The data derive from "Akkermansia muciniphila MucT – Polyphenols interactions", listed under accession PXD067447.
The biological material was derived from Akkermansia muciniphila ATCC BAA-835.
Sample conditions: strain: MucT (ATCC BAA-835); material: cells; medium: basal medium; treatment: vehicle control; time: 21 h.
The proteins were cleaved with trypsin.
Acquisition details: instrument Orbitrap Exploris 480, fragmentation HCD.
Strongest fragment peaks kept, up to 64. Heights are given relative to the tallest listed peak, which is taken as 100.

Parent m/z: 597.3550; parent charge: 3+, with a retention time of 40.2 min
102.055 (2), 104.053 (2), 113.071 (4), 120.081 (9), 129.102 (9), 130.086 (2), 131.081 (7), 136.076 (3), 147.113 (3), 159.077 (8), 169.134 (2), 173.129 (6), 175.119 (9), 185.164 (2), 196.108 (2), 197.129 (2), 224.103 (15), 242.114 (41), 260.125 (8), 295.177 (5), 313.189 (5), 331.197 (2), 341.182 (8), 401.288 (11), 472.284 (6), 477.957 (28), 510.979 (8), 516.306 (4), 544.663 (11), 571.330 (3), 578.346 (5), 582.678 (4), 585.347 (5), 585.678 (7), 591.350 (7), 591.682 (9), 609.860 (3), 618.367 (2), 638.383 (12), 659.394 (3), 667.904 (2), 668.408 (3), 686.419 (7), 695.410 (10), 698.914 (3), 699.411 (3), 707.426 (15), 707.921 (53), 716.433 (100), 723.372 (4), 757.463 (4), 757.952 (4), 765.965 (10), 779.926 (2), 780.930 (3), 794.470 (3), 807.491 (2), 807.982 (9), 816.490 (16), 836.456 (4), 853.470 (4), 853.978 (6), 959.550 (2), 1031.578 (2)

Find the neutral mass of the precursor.
The expression (m/z − 1.00728) × 3 evaluates to 1789.043 Da.

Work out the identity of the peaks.
175.119: y1+, 401.288: y3+, 516.306: y4+, 618.367: y9++, 667.904: y10++, 716.433: y11++, 765.965: y12++, 510.979: y12+++, 816.490: y13++, 544.663: y13+++, 578.346: y14+++, 159.077: b2+, 260.125: b3+, 668.408: b7+, 609.860: y9-NH3++, 659.394: y10-NH3++, 707.426: y11-H2O++, 707.921: y11-NH3++, 757.463: y12-NH3++, 807.491: y13-H2O++, 807.982: y13-NH3++, 242.114: b3-H2O+, 341.182: b4-H2O+, 131.081: a2+, 591.350: precursor-H2O+++, 591.682: precursor-NH3+++, 169.134: VP-CO internal, 197.129: VP internal, 120.081: F immonium

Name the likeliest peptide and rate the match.
GTTVPVLFRFRDLLR (near certain)